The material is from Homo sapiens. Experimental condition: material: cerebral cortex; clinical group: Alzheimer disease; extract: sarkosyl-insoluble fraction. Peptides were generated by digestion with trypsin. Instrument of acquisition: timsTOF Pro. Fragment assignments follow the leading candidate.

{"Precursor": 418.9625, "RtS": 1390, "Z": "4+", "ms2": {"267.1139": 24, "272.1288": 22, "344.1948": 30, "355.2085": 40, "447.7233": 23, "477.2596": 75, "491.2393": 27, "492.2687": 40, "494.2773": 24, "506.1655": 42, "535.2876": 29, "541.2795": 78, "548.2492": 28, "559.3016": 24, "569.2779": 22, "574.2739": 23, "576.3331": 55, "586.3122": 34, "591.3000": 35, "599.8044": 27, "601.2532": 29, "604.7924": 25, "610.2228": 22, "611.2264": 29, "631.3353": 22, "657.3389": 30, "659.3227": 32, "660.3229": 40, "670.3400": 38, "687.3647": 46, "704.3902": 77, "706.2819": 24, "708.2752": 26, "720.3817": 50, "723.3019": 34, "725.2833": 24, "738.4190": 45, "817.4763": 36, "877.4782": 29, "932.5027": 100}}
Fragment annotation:
y3 +C[Propionamide]KR: 477.2596
y4 +V: 576.3331
y5 +Q: 704.3902
y6 +L: 817.4763
y7 +D: 932.5027
y8^2 +H: 535.2876
y9^2 +E: 599.8044
y4-17: 559.3016
y5-17: 687.3647
y9-17^2: 591.3000
ID: FVNNEHDLQVC[Propionamide]KR 99%
Mass error: +3.4 ppm | Matched intensity: 34% | From protein: AP2-associated protein kinase 1 (AAK1, Q2M2I8) | Protein's organism: Homo sapiens | Order taken from the database: F1-N4, C11-R13